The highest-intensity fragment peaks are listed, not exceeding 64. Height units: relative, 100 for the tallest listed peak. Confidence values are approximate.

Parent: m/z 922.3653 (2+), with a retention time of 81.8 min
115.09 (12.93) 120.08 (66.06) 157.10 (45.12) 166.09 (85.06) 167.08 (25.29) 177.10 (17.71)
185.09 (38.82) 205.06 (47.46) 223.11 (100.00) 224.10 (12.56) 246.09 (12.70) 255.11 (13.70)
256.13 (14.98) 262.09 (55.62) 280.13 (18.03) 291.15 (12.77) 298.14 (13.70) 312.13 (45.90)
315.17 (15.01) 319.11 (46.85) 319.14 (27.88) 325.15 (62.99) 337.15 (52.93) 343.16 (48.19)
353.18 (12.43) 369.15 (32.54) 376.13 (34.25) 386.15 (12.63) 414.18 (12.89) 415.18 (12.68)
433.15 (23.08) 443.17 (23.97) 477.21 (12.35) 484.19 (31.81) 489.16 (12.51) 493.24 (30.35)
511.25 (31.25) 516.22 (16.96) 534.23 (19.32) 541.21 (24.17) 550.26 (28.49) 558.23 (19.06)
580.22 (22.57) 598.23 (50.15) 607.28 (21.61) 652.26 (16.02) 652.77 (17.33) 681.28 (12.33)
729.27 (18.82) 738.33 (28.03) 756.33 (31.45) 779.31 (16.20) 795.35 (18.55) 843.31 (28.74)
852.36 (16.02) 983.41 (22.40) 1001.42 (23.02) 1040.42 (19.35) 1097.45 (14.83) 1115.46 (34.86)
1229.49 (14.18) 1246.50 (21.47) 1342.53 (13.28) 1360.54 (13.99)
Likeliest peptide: TGPSPAGGMGGMGGMGGM[+15.9949]GGGF
Match confidence: 99%
Modifications: oxidation on M18
Chemical formula: C73H114N22O26S4
Calculated mass: 1842.7157 Da
Precursor error: +0.2 ppm
Neutral mass: 1842.716 Da
Labelled peaks:
y2	223.11
y1	166.09
imm F	120.08
b4-H2O	325.15
internal GGM[+15.9949]	262.09
y4	337.15
y7	598.23
b4	343.16
internal GM[+15.9949]	205.06
internal GGM[+15.9949]G	319.11
internal PS-CO	157.10
internal PS	185.09
b14	1115.46
y5	484.19
b9	756.33
b6	511.25
b6-H2O	493.24
y10	843.31
b7-H2O	550.26
b9-H2O	738.33
y4-H2O	319.14
internal PS-H2O	167.08
y6	541.21
b12	1001.42
b12-H2O	983.41
b8-H2O	607.28
b15	1246.50
b13-H2O	1040.42
y7-CH4SO	534.23
y8	729.27
b10-H2O	795.35
y3	280.13
y10-CH4SO	779.31
b11-H2O	852.36
a4	315.17
b3	256.13
b14-H2O	1097.45
b17	1360.54
b17-H2O	1342.53
internal PAGGM	414.18
internal GGM	246.09
internal PSPA	353.18
y6-CH4SO	477.21

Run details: The sample derives from Phaffia rhodozyma. Sample conditions: strain: CBS 6938; genotype: wild type; material: cells; time: 12 h culture; extract: K-ε-GG ubiquitin remnant peptide enrichment. The digest was prepared with trypsin. Instrument and fragmentation method: Q Exactive HF-X, HCD.